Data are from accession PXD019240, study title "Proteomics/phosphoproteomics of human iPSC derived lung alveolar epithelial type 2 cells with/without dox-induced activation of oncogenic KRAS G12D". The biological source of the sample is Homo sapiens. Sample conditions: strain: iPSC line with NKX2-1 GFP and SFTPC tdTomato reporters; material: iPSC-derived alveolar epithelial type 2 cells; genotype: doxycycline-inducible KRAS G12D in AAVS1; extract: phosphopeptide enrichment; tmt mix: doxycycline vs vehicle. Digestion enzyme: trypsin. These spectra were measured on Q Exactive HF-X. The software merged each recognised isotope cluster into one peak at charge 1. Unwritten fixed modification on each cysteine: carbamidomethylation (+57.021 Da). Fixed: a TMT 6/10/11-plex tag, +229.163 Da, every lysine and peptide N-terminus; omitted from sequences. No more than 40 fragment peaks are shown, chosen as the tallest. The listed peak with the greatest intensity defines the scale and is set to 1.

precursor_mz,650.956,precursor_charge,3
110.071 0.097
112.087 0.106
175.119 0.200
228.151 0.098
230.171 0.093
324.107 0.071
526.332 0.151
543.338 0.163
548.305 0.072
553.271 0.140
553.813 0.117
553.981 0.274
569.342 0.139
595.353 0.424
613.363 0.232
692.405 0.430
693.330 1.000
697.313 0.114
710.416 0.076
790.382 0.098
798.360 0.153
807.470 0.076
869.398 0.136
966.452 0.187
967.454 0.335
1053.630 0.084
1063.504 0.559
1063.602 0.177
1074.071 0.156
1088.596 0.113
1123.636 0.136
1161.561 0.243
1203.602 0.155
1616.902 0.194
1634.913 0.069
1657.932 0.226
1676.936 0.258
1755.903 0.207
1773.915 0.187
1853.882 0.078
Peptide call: RS(+79.97)AS(+79.97)PPPATSSSSSSR, very strong
Elemental formula: C69[13C]4H126N23[15N]O34P2
Calculated mass: 1949.8448 Da
Share of listed intensity explained: 39%
Bonds covered: 7 of 15
Protein: Splicing factor, arginine/serine-rich 19 (SCAF1, Q9H7N4)
Taxon: Homo sapiens
Fragment ions: 175.119 -> y1 +R, 697.313 -> y7, 798.360 -> y8 +T, 869.398 -> y9 +A, 966.452 -> y10 +P, 1063.504 -> y11 +P, 553.271 -> b2 +RS(+79.97), 228.151 -> b2-H3PO4++, 526.332 -> b3-H3PO4, 693.330 -> b4-H3PO4, 790.382 -> b5-H3PO4, 112.087 -> imm R-NH3, 230.171 -> cleaved tag